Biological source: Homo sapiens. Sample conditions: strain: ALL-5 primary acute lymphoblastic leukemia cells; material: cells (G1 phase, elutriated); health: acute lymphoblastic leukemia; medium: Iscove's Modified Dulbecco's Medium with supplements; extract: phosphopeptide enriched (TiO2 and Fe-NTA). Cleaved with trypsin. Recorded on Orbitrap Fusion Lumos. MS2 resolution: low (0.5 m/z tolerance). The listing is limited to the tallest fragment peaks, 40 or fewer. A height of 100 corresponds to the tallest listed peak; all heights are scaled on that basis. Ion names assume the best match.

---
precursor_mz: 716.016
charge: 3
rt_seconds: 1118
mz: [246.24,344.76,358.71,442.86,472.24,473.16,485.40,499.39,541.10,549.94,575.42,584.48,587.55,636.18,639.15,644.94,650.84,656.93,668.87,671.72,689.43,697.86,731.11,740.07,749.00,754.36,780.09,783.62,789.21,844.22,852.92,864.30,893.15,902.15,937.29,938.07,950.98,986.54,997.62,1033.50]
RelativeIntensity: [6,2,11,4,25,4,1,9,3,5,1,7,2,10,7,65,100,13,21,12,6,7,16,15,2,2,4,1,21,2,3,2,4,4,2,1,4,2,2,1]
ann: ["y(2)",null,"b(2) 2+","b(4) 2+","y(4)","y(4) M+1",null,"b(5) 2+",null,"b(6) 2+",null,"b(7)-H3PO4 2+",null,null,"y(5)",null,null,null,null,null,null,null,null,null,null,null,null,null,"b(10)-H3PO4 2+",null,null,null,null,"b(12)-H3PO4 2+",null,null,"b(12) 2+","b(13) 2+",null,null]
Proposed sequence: [+229.1629]-K[+229.1629]EPAITS[+79.9663]QNS[+79.9663]PEAR
Confidence: probable, 95%
Other candidates: none
PTMs: a TMT 6/10/11-plex tag on the N-terminus, a TMT 6/10/11-plex tag on K1, phosphorylation on S7 and phosphorylation on S10
Elemental formula: C79[13C]8H148N22[15N]2O34P2
Monoisotopic mass: 2145.0274 Da
Matched intensity: 27%
Bond coverage: 8 of 13
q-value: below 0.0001
From protein: Transcription elongation factor A protein 1 (TCEA1, P23193)
Protein's organism: Homo sapiens
Measured neutral mass: 2145.026 Da
Order taken from the database: K1-E2, P3-A4, S7-N9, P11-E12